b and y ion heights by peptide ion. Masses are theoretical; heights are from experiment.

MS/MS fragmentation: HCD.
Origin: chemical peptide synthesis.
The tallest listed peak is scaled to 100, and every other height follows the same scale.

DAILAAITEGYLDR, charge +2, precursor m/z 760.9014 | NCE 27
175.119 : 9 "y(1)", 187.071 : 14 "b(2)", 290.146 : 9 "y(2)",
300.155 : 82 "b(3)", 403.230 : 8 "y(3)", 413.239 : 29 "b(4)",
484.277 : 33 "b(5)", 555.314 : 53 "b(6)", 566.293 : 10 "y(4)",
611.327 : 4 "y(11)²⁺", 623.315 : 41 "y(5)", 668.398 : 12 "b(7)",
752.357 : 32 "y(6)", 769.445 : 6 "b(8)", 853.405 : 96 "y(7)",
955.509 : 3 "b(10)", 966.489 : 70 "y(8)", 1037.526 : 100 "y(9)",
1108.563 : 90 "y(10)", 1221.647 : 46 "y(11)"

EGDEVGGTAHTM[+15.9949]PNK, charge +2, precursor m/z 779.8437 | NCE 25
147.113 : 3 "y(1)", 261.156 : 2 "y(2)", 302.098 : 6 "b(3)",
358.208 : 34 "y(3)", 431.141 : 20 "b(4)", 505.244 : 5 "y(4)",
515.243 : 11 "y(10)²⁺", 530.209 : 22 "b(5)", 564.777 : 16 "y(11)²⁺",
587.231 : 3 "b(6)", 606.292 : 14 "y(5)", 629.298 : 23 "y(12)²⁺",
686.812 : 9 "y(13)²⁺", 706.791 : 3 "b(14)²⁺", 715.322 : 12 "y(14)²⁺",
743.350 : 20 "y(6)", 745.300 : 2 "b(8)", 814.388 : 11 "y(7)",
816.337 : 6 "b(9)", 915.435 : 8 "y(8)", 953.396 : 12 "b(10)",
972.457 : 19 "y(9)", 1029.478 : 100 "y(10)", 1054.444 : 6 "b(11)",
1128.547 : 17 "y(11)", 1201.479 : 23 "b(12)"

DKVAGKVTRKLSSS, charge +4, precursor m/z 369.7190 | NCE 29
106.050 : 100 "y(1)", 193.082 : 20 "y(2)", 244.129 : 36 "b(2)",
280.114 : 2 "y(3)", 300.179 : 2 "b(6)²⁺", 319.194 : 1 "b(9)³⁺",
335.873 : 4 "y(9)³⁺", 339.201 : 16 "y(6)²⁺", 343.198 : 34 "b(3)",
349.713 : 10 "b(7)²⁺", 354.880 : 8 "y(10)³⁺", 361.893 : 3 "b(10)³⁺",
378.559 : 15 "y(11)³⁺", 389.725 : 13 "y(7)²⁺", 399.587 : 10 "b(11)³⁺",
411.582 : 32 "y(12)³⁺", 414.235 : 9 "b(4)", 428.598 : 18 "b(12)³⁺",
439.259 : 63 "y(8)²⁺", 454.281 : 12 "y(13)³⁺", 457.609 : 46 "b(13)³⁺",
471.256 : 4 "b(5)", 503.306 : 7 "y(9)²⁺", 531.817 : 33 "y(10)²⁺",
542.335 : 4 "b(10)²⁺", 567.336 : 32 "y(11)²⁺", 598.877 : 3 "b(11)²⁺",
599.351 : 6 "b(6)", 616.870 : 3 "y(12)²⁺", 642.393 : 2 "b(12)²⁺",
778.442 : 3 "y(7)", 877.510 : 2 "y(8)"

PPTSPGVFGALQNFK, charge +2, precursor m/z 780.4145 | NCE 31
147.113 : 100 "y(1)", 294.181 : 66 "y(2)", 296.160 : 25 "b(3)",
383.193 : 47 "b(4)", 408.224 : 54 "y(3)", 536.283 : 23 "y(4)",
589.322 : 21 "y(11)²⁺", 632.838 : 21 "y(12)²⁺", 636.335 : 21 "b(7)",
649.367 : 21 "y(5)", 731.888 : 45 "y(14)²⁺", 777.425 : 40 "y(7)",
783.404 : 28 "b(8)", 911.462 : 53 "b(10)", 924.494 : 30 "y(8)",
1023.562 : 26 "y(9)", 1024.546 : 27 "b(11)", 1152.605 : 30 "b(12)",
1177.636 : 74 "y(11)", 1264.668 : 27 "y(12)"

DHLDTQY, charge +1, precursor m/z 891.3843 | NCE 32
253.093 : 100 "b(2)", 366.177 : 50 "b(3)", 411.187 : 1 "y(3)",
481.204 : 35 "b(4)", 582.252 : 14 "b(5)", 710.310 : 9 "b(6)",
776.357 : 2 "y(6)"

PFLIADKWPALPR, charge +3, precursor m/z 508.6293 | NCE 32
175.119 : 7 "y(1)", 245.128 : 27 "b(2)", 272.172 : 7 "y(2)",
277.176 : 29 "y(5)²⁺", 358.213 : 20 "b(3)", 370.216 : 4 "y(6)²⁺",
385.256 : 6 "y(3)", 434.264 : 2 "y(7)²⁺", 456.293 : 13 "y(4)",
471.297 : 6 "b(4)", 486.271 : 5 "b(8)²⁺", 527.296 : 6 "y(9)²⁺",
542.334 : 4 "b(5)", 553.346 : 100 "y(5)", 583.838 : 11 "y(10)²⁺",
640.380 : 16 "y(11)²⁺", 657.361 : 7 "b(6)", 713.914 : 9 "y(12)²⁺",
739.425 : 12 "y(6)", 785.456 : 6 "b(7)", 867.520 : 2 "y(7)",
971.535 : 2 "b(8)", 982.547 : 2 "y(8)", 1053.584 : 3 "y(9)"

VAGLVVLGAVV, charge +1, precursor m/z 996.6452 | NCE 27
171.113 : 1 "b(2)", 217.155 : 1 "y(2)", 228.134 : 5 "b(3)",
341.218 : 55 "b(4)", 345.213 : 1 "y(4)", 440.287 : 100 "b(5)",
458.297 : 7 "y(5)", 539.355 : 71 "b(6)", 557.366 : 9 "y(6)",
652.439 : 32 "b(7)", 656.434 : 1 "y(7)", 709.461 : 32 "b(8)",
780.498 : 86 "b(9)", 879.566 : 26 "b(10)"

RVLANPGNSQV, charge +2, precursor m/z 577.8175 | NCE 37
118.086 : 2 "y(1)", 246.145 : 3 "y(2)", 256.177 : 2 "b(2)",
277.674 : 1 "b(5)²⁺", 326.200 : 2 "b(6)²⁺", 333.177 : 2 "y(3)",
354.711 : 2 "b(7)²⁺", 369.261 : 6 "b(3)", 440.298 : 14 "b(4)",
455.249 : 3 "b(9)²⁺", 554.341 : 100 "b(5)", 601.294 : 7 "y(6)",
651.394 : 2 "b(6)", 708.415 : 24 "b(7)", 822.458 : 22 "b(8)",
909.490 : 6 "b(9)", 1037.549 : 2 "b(10)"

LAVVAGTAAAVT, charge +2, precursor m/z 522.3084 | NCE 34
120.066 : 40 "y(1)", 185.128 : 100 "b(2)", 219.134 : 10 "y(2)",
284.197 : 14 "b(3)", 383.265 : 4 "b(4)", 454.302 : 5 "b(5)",
612.372 : 4 "b(7)", 661.352 : 11 "y(8)", 683.409 : 10 "b(8)",
754.446 : 8 "b(9)", 825.483 : 4 "b(10)", 859.488 : 10 "y(10)",
930.525 : 4 "y(11)"

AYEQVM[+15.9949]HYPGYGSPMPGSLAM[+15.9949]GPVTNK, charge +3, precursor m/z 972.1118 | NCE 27
147.113 : 5 "y(1)", 235.108 : 11 "b(2)", 261.156 : 8 "y(2)",
362.203 : 18 "y(3)", 364.150 : 4 "b(3)", 492.209 : 7 "b(4)",
558.325 : 10 "y(5)", 591.277 : 6 "b(5)", 594.308 : 100 "y(12)²⁺",
596.758 : 5 "b(10)²⁺", 615.346 : 35 "y(6)", 659.828 : 7 "y(13)²⁺",
678.290 : 9 "b(11)²⁺", 706.801 : 6 "b(12)²⁺", 708.355 : 70 "y(14)²⁺",
738.313 : 3 "b(6)", 750.317 : 12 "b(13)²⁺", 751.871 : 7 "y(15)²⁺",
762.381 : 12 "y(7)", 780.381 : 3 "y(16)²⁺", 798.843 : 7 "b(14)²⁺",
833.419 : 17 "y(8)", 864.363 : 9 "b(15)²⁺", 875.372 : 10 "b(7)",
938.950 : 9 "y(19)²⁺", 946.503 : 6 "y(9)", 1033.535 : 7 "y(10)",
1038.435 : 40 "b(8)", 1041.458 : 4 "b(19)²⁺", 1090.556 : 8 "y(11)",
1135.488 : 3 "b(9)", 1187.609 : 82 "y(12)", 1192.509 : 9 "b(10)",
1212.063 : 3 "y(23)²⁺", 1318.649 : 6 "y(13)", 1340.614 : 4 "y(25)²⁺",
1355.573 : 15 "b(11)", 1412.594 : 8 "b(12)", 1415.702 : 17 "y(14)",
1499.626 : 33 "b(13)", 1559.756 : 3 "y(16)", 1727.719 : 12 "b(15)"

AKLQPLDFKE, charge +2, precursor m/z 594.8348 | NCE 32
148.060 : 7 "y(1)", 200.139 : 38 "b(2)", 276.155 : 19 "y(2)",
313.223 : 19 "b(3)", 326.171 : 28 "y(5)²⁺", 374.697 : 2 "y(6)²⁺",
423.224 : 34 "y(3)", 441.282 : 20 "b(4)", 538.251 : 13 "y(4)",
559.316 : 7 "y(9)²⁺", 651.335 : 3 "y(5)", 748.388 : 100 "y(6)",
766.446 : 23 "b(7)", 876.446 : 6 "y(7)", 913.514 : 12 "b(8)",
989.530 : 26 "y(8)", 1041.609 : 1 "b(9)"